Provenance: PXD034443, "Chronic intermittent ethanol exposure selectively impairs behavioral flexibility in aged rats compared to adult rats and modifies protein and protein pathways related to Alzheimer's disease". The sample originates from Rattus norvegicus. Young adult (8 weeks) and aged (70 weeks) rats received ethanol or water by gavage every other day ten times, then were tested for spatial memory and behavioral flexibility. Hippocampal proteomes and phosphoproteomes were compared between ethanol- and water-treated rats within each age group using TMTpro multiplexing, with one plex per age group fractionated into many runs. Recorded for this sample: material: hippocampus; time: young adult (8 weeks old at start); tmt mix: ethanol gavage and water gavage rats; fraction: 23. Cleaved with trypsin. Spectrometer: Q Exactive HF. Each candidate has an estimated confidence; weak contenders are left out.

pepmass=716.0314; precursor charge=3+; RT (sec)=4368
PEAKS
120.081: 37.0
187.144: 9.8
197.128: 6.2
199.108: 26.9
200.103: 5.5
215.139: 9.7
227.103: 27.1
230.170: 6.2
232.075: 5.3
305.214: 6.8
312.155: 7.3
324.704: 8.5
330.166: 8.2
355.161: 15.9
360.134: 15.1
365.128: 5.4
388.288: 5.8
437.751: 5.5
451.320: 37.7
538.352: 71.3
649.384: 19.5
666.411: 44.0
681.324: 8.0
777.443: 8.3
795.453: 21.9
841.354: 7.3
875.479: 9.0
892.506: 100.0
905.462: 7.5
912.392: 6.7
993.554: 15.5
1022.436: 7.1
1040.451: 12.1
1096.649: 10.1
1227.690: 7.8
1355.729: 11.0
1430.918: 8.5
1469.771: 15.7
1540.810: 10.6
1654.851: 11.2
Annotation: 120.081 (Imm-F), 187.144 (a2), 197.128 (b2-H2O), 199.108 (internal TP), 200.103 (internal AQ), 215.139 (b2), 227.103 (internal PE), 232.075 (internal C(+57.02)A), 305.214 (whole tag), 312.155 (b3-H2O), 324.704 (y3-H2O 2+), 330.166 (b3), 355.161 (internal PEQ), 360.134 (internal C(+57.02)AQ), 365.128 (internal GFC(+57.02)), 437.751 (y5-H2O 2+), 451.320 (y1), 538.352 (y2), 649.384 (y3-NH3), 666.411 (y3), 681.324 (b6), 777.443 (y4-H2O), 795.453 (y4), 841.354 (b7), 875.479 (y5-NH3), 892.506 (y5), 912.392 (b8), 993.554 (y6), 1022.436 (b9-H2O), 1040.451 (b9)
Best hit: LTDFGFC(+57.02)AQITPEQSK(+304.21) (prob. 99%)
Chemical formula: C89[13C]7H149N21[15N]2O30S | Calculated monoisotopic mass: 2145.0737 Da | Precursor mass error: -0.6 ppm | Cleavages seen: 12 of 15 | Order not fixed by the main ion series: L1-T2, F4-F6